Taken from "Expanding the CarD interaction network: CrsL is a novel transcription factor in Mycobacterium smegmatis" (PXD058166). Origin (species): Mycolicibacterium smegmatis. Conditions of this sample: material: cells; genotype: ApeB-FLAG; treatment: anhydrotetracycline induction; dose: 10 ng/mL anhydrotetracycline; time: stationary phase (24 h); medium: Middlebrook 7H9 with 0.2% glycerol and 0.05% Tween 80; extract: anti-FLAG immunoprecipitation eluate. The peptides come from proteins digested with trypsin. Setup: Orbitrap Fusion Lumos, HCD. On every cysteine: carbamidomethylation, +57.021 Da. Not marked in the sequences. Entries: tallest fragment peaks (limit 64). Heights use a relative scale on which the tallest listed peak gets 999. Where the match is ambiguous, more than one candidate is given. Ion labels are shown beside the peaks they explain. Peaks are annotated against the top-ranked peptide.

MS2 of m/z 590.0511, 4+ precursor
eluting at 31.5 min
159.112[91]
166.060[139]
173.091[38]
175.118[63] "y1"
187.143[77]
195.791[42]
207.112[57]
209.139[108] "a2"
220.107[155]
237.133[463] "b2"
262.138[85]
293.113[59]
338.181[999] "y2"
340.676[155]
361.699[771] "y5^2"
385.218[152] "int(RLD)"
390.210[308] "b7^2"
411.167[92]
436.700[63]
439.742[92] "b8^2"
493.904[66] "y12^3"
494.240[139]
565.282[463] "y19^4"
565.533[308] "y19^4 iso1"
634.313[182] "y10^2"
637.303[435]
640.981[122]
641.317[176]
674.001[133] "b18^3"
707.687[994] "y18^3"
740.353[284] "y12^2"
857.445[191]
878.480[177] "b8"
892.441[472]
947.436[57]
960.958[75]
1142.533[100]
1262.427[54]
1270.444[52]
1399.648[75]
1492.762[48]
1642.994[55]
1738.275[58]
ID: VHASRLDVPDVETTDIRDYR (probable)
Chemical formula: C100H161N31O35
Matched intensity: 64%
Bond coverage: 8 of 19
Precursor neutral mass: 2356.175 Da
Residues whose order the peaks leave open: A3-D7, P9-D10, V11-D15, I16-D18